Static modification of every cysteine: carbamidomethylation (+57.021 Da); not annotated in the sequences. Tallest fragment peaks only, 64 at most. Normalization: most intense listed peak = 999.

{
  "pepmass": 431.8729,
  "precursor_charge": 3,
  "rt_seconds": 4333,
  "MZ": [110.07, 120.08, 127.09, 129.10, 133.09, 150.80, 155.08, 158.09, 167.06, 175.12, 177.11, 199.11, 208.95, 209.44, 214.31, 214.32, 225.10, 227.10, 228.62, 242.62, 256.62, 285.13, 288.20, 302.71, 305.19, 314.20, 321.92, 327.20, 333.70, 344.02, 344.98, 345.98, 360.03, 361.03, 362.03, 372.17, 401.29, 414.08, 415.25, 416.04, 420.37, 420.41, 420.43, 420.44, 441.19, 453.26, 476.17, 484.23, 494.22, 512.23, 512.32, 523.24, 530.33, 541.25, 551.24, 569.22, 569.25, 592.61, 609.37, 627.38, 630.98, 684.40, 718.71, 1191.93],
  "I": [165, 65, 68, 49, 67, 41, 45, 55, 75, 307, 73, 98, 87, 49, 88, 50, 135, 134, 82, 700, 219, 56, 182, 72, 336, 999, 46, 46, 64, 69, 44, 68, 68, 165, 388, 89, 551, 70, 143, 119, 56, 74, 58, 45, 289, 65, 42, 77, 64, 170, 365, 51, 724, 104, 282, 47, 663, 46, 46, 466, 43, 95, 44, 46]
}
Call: HSFS(ph)AGPELLR, 99%
PTMs: phosphorylation on S4
Elemental formula: C54H85N16O19P
Matched intensity: 65%
Bonds covered: 8 of 10
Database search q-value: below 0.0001
Source protein: Brefeldin A-inhibited guanine nucleotide-exchange protein 3 (ARFGEF3, Q5TH69)
Species: Homo sapiens
Observed mass: 1292.597 Da
Matched peaks: {"110.07": "imm. H", "120.08": "imm. F", "127.09": "GP-CO internal", "155.08": "GP internal", "158.09": "y1-NH3", "175.12": "y1", "199.11": "PE-CO internal", "225.10": "b2", "227.10": "PE internal", "256.62": "b5-H3PO4++", "285.13": "b6-H3PO4++", "288.20": "y2", "305.19": "y5-H2O++", "314.20": "y5++", "333.70": "y6-H2O++", "372.17": "b3", "401.29": "y3", "441.19": "b4-H3PO4", "512.23": "b5-H3PO4", "512.32": "y4-H2O", "530.33": "y4", "551.24": "b10-H2O++", "569.25": "b6-H3PO4", "609.37": "y5-H2O", "627.38": "y5", "684.40": "y6"}

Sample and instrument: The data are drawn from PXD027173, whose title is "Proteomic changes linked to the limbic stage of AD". The sample was obtained from Homo sapiens. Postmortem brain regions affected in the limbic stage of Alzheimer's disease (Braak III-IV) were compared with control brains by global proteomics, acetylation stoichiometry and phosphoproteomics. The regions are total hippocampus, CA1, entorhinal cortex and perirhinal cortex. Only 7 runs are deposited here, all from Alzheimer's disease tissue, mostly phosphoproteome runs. Sample conditions: material: brain tissue, perirhinal cortex; clinical group: Alzheimer's disease (Braak stage III-IV); extract: Fe(III)-IMAC phosphopeptide enrichment. The protein sample was treated with trypsin for digestion. Fragmentation by HCD; spectra measured on Q Exactive HF.